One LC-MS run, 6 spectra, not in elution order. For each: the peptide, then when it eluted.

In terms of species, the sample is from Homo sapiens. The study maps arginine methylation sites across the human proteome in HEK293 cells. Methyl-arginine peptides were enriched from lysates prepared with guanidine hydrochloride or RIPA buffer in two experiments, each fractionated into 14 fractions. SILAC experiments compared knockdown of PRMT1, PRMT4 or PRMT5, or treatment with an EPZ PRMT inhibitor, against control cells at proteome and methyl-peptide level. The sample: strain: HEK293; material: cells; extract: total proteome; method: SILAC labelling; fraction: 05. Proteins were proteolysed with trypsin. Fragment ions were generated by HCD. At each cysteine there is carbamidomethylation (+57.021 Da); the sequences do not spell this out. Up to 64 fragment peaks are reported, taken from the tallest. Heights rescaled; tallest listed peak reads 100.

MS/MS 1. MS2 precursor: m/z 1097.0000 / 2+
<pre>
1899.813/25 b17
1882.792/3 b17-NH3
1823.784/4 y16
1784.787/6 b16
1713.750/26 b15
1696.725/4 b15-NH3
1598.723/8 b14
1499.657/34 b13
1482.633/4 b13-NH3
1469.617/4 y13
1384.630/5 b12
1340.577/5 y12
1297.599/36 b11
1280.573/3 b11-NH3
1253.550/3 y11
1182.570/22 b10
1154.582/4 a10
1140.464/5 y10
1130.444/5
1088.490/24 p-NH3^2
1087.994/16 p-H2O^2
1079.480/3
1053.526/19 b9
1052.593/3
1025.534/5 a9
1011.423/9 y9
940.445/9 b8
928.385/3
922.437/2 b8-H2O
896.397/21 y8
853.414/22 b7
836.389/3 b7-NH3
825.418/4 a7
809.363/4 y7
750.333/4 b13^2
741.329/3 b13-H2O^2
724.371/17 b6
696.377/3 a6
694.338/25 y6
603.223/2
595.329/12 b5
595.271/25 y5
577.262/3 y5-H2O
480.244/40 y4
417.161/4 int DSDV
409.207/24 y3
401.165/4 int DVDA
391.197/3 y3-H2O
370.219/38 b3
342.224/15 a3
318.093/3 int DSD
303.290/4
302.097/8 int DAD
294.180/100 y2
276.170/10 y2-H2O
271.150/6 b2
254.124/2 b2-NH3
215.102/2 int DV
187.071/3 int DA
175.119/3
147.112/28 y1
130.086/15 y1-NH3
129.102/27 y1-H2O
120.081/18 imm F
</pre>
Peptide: RNVPQEESLEDSDVDADFK
P(correct): 0.99
Retention time: 39.0 min

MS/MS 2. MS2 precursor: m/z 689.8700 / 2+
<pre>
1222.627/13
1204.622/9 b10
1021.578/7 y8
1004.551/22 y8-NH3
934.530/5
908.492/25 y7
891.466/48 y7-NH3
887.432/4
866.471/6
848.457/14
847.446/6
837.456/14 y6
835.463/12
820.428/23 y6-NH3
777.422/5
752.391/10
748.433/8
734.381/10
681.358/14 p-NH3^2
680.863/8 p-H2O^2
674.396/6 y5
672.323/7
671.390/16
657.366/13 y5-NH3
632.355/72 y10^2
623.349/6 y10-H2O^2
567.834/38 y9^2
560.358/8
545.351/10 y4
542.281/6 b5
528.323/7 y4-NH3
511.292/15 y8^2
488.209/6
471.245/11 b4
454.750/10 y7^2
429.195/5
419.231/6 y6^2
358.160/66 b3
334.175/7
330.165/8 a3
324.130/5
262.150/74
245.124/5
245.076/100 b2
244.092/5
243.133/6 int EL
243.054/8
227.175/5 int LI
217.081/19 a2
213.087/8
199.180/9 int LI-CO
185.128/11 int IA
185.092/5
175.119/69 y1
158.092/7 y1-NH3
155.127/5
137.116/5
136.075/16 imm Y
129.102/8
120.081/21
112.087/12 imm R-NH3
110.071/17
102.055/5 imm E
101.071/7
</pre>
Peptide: DELIAYELTRR
P(correct): 0.99
Retention time: 45.2 min

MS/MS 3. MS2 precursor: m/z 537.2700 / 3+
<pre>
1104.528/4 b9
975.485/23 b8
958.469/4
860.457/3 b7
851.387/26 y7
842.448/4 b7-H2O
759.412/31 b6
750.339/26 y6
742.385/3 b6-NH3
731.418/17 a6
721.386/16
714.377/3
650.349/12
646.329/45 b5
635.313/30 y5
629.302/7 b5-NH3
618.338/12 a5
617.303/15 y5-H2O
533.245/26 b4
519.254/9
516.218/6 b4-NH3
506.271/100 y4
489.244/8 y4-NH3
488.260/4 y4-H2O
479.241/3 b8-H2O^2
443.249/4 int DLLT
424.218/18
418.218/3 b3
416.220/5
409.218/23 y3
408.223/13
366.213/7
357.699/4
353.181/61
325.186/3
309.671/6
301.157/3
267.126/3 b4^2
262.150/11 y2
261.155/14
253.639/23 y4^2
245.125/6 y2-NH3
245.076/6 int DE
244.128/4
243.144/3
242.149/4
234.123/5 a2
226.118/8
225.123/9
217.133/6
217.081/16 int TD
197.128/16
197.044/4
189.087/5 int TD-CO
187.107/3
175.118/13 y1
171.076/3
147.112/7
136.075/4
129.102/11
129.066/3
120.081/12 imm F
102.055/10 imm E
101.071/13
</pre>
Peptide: NFRDLLTDEPFSR
P(correct): 0.99
Retention time: 57.4 min

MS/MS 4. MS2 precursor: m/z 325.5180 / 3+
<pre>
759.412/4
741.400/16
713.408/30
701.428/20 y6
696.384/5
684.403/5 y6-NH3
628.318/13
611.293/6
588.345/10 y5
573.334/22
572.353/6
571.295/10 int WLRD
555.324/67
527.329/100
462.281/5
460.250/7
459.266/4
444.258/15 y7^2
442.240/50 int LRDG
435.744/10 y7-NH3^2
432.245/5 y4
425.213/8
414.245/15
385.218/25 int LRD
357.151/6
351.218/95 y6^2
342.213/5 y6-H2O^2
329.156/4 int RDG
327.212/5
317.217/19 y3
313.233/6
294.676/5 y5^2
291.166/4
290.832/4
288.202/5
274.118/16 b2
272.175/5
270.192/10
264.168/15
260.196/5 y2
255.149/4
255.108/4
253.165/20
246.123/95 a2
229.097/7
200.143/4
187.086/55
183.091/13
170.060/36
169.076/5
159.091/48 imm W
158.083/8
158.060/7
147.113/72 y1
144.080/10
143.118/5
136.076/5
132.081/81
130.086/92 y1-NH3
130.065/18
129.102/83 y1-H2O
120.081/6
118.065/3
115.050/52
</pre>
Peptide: SWLRDGLK
P(correct): 0.99
Retention time: 29.1 min

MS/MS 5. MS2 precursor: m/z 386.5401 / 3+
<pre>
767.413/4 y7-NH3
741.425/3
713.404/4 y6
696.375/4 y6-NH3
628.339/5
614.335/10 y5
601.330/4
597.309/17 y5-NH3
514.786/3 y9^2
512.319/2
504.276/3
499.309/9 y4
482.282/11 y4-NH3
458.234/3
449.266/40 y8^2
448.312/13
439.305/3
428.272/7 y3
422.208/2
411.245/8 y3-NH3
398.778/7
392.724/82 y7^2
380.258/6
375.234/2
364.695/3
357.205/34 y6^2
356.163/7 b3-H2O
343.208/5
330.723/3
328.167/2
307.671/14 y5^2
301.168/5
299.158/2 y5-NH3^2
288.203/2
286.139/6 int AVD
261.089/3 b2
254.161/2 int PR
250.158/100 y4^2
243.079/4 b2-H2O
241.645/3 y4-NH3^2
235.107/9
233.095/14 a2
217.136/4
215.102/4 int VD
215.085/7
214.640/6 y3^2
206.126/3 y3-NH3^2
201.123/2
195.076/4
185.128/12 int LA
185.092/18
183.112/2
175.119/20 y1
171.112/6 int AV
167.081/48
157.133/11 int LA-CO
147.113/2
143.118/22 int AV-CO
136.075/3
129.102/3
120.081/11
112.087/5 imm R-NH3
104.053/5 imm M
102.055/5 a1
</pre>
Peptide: EMLAVDAPRR
P(correct): 0.99
Retention time: 23.4 min

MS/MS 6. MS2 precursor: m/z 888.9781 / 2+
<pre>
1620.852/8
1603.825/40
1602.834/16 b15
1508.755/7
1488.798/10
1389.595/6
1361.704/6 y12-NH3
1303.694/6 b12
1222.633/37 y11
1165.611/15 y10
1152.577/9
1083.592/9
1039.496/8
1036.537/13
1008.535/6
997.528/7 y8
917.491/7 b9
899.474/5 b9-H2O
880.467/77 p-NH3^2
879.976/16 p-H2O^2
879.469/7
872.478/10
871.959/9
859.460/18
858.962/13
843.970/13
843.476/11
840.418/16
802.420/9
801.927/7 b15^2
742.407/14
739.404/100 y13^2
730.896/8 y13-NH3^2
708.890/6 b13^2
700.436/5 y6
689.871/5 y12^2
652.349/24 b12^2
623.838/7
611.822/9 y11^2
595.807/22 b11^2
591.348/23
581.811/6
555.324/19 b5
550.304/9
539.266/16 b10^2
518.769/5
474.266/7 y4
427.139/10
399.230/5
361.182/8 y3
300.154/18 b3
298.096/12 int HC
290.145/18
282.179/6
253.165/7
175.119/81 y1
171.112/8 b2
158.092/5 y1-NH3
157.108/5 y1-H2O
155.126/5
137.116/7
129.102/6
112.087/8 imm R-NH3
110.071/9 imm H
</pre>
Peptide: VAEVRGPAHCLLLGER
P(correct): 0.99
Retention time: 33.6 min